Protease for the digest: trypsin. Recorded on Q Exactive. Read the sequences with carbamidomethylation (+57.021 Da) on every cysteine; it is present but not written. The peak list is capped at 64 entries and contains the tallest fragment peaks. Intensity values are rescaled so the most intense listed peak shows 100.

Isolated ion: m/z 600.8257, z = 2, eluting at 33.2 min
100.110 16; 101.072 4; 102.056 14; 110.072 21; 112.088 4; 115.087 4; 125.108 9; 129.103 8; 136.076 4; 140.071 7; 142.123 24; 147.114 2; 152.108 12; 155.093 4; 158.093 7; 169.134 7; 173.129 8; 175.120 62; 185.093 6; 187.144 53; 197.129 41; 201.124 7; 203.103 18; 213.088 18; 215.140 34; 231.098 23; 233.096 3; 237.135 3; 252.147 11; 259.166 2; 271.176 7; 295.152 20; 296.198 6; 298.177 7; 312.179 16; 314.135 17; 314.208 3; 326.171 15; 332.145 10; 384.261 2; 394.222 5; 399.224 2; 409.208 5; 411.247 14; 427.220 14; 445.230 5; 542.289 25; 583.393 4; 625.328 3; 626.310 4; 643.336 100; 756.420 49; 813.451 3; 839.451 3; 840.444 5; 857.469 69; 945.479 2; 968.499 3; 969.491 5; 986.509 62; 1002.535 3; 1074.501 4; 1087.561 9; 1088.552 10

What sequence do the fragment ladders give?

Precursor m/z 600.8257, charge 2+, neutral mass 1199.637 Da.

Starting from water plus a proton (19.018), the y series reads from the C-terminus:
y1 175.120: +156.102 = R
y2 312.179: +137.059 = H
y3 411.247: +99.068 = V
y4 542.289: +131.042 = M
y5 643.336: +101.047 = T
y6 756.420: +113.084 = L/I
y7 857.469: +101.049 = T
y8 986.509: +129.040 = E
y9 1087.561: +101.052 = T
Last y ion to whole peptide (MH+): 113.08 = L/I

Starting from a proton (1.007), the b series reads from the N-terminus:
b2 215.140: +214.133 = a gap that may be L/I + T (this step gives no order)
b4 445.230: +230.090 = a gap that may be E + T, or M + V (this step gives no order)

The matched peptide reads LTETITMVHR and has a calculated mass of 1199.633 Da. Caveat: nothing in these steps tells L from I.

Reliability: confident
Peak labels: y1+ 175.120, y2+ 312.179, y3+ 411.247, y4+ 542.289, y5+ 643.336, y6+ 756.420, y7+ 857.469, y8+ 986.509, y9+ 1087.561, b2+ 215.140, b4+ 445.230, y1-NH3+ 158.093, y2-NH3+ 295.152, y3-NH3+ 394.222, y5-H2O+ 625.328, y5-NH3+ 626.310, y7-H2O+ 839.451, y7-NH3+ 840.444, y8-H2O+ 968.499, y8-NH3+ 969.491, b2-H2O+ 197.129, b3-H2O+ 326.171, b4-H2O+ 427.220, a2+ 187.144, internal TE-CO 203.103, internal TE-H2O 213.088, internal TE 231.098, internal TM 233.096, internal VH 237.135, internal TET-H2O 314.135, internal TET 332.145, Imm-E 102.056, Imm-H 110.072, Imm-R-NH3 112.088